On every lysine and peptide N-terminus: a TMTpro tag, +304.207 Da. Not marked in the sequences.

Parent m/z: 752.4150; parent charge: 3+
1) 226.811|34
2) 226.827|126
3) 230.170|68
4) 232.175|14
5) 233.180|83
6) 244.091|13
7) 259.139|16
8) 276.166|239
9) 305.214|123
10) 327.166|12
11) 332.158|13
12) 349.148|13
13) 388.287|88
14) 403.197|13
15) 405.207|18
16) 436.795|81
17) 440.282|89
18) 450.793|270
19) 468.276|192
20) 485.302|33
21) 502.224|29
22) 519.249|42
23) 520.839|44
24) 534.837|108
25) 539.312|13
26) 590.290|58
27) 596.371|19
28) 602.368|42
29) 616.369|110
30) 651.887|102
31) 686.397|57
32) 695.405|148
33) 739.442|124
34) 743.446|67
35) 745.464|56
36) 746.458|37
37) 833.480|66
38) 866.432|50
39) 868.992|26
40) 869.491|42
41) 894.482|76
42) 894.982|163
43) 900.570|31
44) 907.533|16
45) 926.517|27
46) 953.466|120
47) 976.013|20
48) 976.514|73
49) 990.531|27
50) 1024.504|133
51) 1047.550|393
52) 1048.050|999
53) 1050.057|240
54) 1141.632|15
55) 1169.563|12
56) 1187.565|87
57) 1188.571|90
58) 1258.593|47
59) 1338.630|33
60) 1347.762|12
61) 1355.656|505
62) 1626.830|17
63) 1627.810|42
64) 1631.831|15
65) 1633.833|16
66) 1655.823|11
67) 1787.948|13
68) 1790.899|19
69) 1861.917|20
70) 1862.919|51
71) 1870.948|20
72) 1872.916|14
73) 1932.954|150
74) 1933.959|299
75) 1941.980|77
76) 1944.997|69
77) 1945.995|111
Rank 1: YKPAYASLYANETR
Match confidence: secure
Modified residues: only the fixed ones
Formula: C91[13C]14H161N21[15N]4O29
Precursor error: -0.5 ppm
Share of listed intensity explained: 44%
Backbone bonds with an ion: 11 of 13
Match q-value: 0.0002
Source protein: Uncharacterized protein (Bd0500, Q6MQG8)
Residues: 140-153
Order not fixed by the main ion series: L8-Y9, T13-R14
Annotation: {"y2": 276.166, "y3": 405.207, "y4": 519.249, "y5": 590.290, "y7": 866.432, "y8": 953.466, "y9": 1024.504, "y10": 1187.565, "y11": 1258.593, "y12": 1355.656, "y13": 1787.948, "y13(2+)": 894.482, "b1": 468.276, "b2": 900.570, "b2(2+)": 450.793, "b4(2+)": 534.837, "b5(2+)": 616.369, "b6(2+)": 651.887, "b7(2+)": 695.405, "b9(2+)": 833.480, "b10(2+)": 868.992, "b12(2+)": 990.531, "y2-17": 259.139, "y4-17": 502.224, "y10-18": 1169.563, "y12-17": 1338.630, "b7-18(2+)": 686.397, "a1": 440.282, "internal-NE": 244.091, "internal-PAY": 332.158, "internal-YAN": 349.148, "internal-PAYA": 403.197, "cleaved tag": 305.214, "b10(2+) M+1": 869.491, "y10 M+1": 1188.571}

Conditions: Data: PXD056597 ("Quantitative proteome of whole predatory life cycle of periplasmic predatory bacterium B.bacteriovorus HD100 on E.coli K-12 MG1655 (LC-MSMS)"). Sample source (organism): Bdellovibrio bacteriovorus HD100. Conditions of this sample: strain: HD100 and K-12 MG1655; material: cell pellet; genotype: wild type; medium: Ca/HEPES buffer. Protease: trypsin. Note that the instrument was Orbitrap Fusion Lumos.